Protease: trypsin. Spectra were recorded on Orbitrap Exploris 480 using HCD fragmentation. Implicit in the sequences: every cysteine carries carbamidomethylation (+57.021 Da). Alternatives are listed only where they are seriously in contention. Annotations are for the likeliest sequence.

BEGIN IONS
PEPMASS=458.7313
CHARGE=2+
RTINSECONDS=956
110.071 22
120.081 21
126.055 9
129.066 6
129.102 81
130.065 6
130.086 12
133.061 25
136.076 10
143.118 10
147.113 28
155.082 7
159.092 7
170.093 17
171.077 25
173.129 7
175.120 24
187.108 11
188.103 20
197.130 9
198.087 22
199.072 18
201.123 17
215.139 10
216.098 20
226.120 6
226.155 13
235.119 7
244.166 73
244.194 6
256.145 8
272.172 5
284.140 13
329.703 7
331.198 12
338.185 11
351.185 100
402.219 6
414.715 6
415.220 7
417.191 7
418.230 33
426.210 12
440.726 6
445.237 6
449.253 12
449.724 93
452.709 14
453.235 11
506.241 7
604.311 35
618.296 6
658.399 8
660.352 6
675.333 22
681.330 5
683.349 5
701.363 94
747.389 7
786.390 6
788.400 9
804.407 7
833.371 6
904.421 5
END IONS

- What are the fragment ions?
  147.11 -> y1 +K | 244.17 -> y2 +P | 331.20 -> y3 +S | 418.23 -> y4 +S | 604.31 -> y5 +W | 701.36 -> y6 +P | 351.19 -> y6^2 | 788.40 -> y7 +S | 216.10 -> b2 +QS | 129.10 -> y1-H2O | 130.09 -> y1-NH3 | 226.16 -> y2-H2O | 683.35 -> y6-H2O | 198.09 -> b2-H2O | 199.07 -> b2-NH3 | 188.10 -> a2 | 449.72 -> precursor-H2O^2 | 256.15 -> int(PW-CO) | 284.14 -> int(PW) | 159.09 -> immonium W

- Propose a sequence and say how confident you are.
  1. QSPWSSPK (0.99)

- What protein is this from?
  Leiomodin-2 (Lmod2, Q3UHZ5), residues 402 to 409.